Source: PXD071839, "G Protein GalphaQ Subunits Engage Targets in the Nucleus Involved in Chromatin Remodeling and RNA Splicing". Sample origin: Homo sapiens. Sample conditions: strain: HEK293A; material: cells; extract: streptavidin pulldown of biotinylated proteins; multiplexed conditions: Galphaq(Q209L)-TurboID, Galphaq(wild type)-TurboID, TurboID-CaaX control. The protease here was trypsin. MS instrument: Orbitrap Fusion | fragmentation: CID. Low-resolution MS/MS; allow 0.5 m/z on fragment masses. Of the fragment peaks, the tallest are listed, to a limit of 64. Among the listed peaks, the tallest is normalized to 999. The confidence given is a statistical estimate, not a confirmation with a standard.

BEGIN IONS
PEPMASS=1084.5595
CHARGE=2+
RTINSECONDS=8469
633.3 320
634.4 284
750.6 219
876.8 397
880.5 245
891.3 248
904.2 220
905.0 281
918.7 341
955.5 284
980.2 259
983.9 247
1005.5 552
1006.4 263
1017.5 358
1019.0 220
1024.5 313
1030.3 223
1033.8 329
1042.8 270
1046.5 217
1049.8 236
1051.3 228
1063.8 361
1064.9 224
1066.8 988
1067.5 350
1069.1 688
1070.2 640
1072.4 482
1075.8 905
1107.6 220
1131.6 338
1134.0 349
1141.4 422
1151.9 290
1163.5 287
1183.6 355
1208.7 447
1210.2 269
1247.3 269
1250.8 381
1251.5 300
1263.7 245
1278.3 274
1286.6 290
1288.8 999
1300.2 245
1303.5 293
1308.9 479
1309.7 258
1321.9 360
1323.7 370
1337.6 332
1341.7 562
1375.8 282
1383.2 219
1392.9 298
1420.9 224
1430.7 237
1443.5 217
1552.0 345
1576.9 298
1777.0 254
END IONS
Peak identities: 918.7: y9 | 1005.5: y10 | 1288.8: y12 | 1375.8: y13 | 1576.9: y15 | 1777.0: y17 | 880.5: b6 | 1163.5: b8 | 1250.8: b9 | 1420.9: b11 | 1552.0: b12 | 1392.9: a11 | 1075.8: precursor-H2O(2+) | 1006.4: y10 iso1
Peptide candidates:
1. (tmtpro)-SSLNSSPWSGLMALGNSR, high
Mods: a TMTpro tag on the N-terminus
Precursor mass error: +1.3 ppm
Intensity explained: 26%
Backbone bonds with an ion: 8 of 17
Organism: Homo sapiens